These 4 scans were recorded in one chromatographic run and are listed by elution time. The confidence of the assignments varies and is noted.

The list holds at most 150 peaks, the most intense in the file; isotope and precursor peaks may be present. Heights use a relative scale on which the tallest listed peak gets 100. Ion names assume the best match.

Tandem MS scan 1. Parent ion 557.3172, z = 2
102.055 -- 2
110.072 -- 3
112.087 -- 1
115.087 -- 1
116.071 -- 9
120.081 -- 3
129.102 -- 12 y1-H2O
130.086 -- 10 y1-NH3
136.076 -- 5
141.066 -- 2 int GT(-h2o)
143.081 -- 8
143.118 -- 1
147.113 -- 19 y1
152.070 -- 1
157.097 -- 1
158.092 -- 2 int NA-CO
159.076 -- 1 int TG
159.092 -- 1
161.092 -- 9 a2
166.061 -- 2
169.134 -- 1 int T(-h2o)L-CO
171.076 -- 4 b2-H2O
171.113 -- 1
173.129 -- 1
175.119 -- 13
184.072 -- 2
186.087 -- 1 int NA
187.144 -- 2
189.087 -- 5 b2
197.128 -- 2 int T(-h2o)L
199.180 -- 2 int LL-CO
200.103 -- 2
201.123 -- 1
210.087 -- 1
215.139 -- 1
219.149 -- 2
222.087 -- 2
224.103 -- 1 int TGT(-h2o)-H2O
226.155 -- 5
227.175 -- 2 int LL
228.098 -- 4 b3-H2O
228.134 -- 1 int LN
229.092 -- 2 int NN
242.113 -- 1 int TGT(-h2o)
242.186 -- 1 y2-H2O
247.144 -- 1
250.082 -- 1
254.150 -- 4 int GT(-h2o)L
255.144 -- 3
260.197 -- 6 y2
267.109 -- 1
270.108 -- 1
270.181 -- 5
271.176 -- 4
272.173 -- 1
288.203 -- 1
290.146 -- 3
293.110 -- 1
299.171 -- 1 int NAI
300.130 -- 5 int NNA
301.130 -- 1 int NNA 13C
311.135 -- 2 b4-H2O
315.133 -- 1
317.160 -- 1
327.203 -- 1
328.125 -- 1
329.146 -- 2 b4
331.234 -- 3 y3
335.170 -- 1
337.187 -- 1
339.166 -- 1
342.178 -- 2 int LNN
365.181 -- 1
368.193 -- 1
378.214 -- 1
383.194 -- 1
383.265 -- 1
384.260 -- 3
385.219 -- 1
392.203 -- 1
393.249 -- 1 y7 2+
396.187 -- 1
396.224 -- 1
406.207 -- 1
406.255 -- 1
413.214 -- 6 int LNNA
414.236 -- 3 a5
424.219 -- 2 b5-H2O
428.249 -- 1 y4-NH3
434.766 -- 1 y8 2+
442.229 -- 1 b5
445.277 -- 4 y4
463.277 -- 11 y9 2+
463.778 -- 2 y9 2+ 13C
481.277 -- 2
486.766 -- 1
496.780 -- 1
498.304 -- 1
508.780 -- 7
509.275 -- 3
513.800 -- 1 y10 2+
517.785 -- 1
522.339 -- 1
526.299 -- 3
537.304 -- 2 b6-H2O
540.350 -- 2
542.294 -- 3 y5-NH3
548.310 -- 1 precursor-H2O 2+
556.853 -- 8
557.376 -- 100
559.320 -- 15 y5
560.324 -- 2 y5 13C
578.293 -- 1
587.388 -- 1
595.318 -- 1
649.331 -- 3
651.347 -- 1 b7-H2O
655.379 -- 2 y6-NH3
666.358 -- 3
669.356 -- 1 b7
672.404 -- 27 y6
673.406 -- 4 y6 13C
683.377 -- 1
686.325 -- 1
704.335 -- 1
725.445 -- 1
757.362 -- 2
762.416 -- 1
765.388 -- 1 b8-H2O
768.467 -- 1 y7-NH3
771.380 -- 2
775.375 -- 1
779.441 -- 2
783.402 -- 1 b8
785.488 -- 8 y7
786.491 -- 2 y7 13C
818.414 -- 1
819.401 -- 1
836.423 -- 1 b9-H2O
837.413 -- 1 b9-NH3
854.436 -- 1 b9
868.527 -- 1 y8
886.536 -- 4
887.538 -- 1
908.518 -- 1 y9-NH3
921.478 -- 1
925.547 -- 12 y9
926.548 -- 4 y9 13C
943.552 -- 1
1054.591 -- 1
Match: STGT(-h2o)LLNNAIK (possible, 60%)

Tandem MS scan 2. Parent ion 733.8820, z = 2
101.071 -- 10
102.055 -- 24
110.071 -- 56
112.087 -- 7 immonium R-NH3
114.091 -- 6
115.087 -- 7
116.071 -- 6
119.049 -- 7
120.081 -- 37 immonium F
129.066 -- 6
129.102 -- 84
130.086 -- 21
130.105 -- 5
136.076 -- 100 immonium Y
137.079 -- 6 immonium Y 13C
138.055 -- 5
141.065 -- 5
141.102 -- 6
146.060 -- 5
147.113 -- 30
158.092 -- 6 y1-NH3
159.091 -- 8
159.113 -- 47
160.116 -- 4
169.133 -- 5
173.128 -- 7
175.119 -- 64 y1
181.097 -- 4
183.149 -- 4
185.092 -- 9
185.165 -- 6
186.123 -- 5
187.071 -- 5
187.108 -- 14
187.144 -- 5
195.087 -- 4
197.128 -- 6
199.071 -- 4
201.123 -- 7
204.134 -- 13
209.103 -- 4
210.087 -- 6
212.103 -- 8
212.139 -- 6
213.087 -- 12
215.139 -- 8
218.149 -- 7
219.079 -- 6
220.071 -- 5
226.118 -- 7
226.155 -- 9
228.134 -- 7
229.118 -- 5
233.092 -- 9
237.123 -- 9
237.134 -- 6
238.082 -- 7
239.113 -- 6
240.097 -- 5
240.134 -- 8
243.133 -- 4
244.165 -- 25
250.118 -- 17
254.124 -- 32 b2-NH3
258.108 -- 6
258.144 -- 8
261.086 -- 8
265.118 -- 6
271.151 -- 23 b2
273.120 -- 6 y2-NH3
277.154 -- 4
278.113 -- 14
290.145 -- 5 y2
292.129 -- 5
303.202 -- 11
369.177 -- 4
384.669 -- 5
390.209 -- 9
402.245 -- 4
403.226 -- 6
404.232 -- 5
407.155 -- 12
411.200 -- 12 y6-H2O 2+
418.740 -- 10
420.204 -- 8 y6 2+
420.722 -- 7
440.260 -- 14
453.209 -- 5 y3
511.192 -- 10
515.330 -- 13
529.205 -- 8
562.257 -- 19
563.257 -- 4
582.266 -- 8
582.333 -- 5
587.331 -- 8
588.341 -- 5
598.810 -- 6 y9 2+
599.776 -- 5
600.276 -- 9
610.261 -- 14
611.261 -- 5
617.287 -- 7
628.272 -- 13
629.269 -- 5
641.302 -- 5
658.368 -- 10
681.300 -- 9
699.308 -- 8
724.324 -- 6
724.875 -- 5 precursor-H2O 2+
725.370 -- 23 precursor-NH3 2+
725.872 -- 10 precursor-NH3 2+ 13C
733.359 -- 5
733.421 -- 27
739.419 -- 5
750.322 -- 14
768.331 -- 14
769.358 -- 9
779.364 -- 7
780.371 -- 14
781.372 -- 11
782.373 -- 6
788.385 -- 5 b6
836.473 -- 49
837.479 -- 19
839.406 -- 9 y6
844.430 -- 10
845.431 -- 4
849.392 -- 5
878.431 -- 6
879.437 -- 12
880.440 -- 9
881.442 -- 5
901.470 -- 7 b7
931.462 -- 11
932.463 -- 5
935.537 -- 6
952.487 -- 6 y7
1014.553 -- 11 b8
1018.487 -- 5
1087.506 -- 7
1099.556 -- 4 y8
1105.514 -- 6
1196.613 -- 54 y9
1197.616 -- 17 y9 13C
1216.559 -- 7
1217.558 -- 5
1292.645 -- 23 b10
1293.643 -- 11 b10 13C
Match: NRPFLC(cam)ILYDR (confident, 99%)
PTMs: carbamidomethylation on C6 | Error: -0.4 ppm | Cleavages seen: 9 of 10 | From protein: Alpha-1-antiproteinase (SERPINA1, P34955)

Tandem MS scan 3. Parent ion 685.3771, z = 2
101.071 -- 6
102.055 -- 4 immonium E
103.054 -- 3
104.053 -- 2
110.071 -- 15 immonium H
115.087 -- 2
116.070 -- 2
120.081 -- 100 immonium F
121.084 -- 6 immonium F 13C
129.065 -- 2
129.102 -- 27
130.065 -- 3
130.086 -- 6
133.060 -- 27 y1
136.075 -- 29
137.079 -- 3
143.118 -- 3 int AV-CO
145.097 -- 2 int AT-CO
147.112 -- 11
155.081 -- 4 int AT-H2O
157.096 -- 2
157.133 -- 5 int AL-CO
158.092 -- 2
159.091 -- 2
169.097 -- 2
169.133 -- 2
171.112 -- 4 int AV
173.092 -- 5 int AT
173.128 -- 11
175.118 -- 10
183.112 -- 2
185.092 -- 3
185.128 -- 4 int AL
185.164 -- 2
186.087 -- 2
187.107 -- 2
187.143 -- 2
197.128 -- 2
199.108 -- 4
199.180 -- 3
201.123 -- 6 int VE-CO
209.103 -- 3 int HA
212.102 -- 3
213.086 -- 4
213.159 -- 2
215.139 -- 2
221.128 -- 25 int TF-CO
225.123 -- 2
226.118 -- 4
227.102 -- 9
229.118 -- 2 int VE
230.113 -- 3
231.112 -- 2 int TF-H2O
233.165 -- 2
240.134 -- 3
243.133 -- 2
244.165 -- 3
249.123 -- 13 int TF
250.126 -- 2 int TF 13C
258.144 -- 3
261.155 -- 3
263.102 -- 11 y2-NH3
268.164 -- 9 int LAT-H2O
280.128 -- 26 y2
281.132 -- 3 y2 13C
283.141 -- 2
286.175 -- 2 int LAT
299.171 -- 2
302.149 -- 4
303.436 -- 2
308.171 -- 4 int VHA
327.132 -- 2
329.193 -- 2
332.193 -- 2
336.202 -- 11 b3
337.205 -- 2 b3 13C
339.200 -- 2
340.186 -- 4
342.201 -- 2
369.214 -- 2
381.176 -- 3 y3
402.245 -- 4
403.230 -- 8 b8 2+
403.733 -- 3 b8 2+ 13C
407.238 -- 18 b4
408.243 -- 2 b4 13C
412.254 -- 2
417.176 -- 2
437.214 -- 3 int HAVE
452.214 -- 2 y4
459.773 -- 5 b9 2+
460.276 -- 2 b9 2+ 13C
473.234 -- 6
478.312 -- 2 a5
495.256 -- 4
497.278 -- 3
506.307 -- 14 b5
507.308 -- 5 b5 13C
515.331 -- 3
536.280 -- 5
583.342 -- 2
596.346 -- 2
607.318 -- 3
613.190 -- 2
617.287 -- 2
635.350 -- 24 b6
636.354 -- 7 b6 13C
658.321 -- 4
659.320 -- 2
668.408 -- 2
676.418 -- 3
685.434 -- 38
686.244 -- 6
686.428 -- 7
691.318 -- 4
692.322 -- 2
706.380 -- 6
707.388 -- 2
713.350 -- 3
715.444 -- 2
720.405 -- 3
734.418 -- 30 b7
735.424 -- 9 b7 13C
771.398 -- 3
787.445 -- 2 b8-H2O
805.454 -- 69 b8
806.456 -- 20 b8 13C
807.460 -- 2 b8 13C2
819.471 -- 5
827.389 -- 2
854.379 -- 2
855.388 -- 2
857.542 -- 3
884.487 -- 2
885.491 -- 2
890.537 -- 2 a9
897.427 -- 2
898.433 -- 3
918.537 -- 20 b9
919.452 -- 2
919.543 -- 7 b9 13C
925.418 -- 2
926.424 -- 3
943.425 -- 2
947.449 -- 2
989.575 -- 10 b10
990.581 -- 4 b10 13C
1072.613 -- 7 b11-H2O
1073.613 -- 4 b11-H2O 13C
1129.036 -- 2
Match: VVHAVEVALATFN (confident, 99%)
PTMs: none | Error: -0.4 ppm | Cleavages seen: 10 of 12 | From protein: Alpha-2-HS-glycoprotein (AHSG, P12763)

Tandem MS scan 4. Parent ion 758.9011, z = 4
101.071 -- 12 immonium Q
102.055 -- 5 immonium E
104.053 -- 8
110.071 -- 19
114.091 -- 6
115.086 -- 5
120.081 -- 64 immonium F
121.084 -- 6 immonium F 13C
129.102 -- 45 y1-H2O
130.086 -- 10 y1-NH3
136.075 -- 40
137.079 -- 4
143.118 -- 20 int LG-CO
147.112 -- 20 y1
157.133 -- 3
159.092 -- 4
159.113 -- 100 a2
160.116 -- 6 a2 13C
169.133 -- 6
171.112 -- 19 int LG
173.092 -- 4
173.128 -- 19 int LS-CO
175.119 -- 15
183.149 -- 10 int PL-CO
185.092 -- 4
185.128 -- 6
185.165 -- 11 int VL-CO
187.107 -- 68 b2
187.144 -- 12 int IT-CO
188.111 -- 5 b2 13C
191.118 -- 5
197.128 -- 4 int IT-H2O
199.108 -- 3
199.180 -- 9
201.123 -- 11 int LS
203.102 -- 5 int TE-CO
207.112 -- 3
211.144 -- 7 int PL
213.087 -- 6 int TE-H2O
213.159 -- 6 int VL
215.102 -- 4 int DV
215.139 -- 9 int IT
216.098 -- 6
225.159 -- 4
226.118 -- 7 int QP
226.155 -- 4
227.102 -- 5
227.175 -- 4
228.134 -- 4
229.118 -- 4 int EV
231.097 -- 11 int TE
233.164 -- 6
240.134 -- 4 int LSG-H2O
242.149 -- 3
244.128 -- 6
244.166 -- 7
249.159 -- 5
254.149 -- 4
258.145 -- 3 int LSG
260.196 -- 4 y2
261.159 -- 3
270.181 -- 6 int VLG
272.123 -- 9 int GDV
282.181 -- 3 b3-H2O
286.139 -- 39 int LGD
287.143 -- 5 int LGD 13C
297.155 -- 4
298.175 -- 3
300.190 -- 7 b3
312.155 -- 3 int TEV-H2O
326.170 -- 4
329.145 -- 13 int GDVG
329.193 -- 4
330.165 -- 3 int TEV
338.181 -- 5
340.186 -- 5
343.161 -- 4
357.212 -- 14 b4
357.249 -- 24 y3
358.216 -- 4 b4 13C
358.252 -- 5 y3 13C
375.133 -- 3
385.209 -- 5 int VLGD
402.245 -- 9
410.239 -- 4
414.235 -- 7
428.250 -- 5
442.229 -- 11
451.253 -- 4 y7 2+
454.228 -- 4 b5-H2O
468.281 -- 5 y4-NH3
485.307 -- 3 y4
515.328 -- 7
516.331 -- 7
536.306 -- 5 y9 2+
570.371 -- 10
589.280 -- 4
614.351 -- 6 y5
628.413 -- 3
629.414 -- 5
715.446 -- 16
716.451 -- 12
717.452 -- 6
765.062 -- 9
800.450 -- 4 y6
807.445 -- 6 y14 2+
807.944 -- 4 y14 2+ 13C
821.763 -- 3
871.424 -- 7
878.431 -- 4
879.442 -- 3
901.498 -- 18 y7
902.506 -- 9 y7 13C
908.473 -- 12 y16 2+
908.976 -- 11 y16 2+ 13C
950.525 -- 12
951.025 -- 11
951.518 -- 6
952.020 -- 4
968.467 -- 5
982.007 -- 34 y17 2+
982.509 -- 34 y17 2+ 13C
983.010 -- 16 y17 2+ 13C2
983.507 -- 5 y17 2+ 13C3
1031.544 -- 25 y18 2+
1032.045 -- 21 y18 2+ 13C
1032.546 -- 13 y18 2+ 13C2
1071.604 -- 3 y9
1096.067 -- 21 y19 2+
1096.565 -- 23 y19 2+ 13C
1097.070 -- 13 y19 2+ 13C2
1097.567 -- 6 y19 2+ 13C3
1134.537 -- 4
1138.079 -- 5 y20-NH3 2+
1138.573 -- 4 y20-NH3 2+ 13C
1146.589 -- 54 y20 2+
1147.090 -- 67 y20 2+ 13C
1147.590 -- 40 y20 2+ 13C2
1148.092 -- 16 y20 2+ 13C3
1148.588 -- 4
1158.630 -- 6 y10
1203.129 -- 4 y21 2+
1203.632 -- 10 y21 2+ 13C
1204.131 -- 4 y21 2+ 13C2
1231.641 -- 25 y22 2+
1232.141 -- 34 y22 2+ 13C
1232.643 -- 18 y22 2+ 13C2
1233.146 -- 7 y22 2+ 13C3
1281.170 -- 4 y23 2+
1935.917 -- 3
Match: SVLGDVGITEVFSDRADLSGITK(cm)EQPLK (likely, 75%)

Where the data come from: The study's record names Homo sapiens and Mycobacterium tuberculosis H37Rv. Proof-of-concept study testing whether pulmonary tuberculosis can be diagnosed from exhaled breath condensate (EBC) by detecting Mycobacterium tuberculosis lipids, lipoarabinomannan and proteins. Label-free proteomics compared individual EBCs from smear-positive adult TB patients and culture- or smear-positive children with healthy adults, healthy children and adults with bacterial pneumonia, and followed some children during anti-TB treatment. The sample: material: exhaled breath condensate; extract: total protein, trypsin digest. Enzymatic digestion was performed using trypsin. Note that the instrument was Q Exactive HF-X.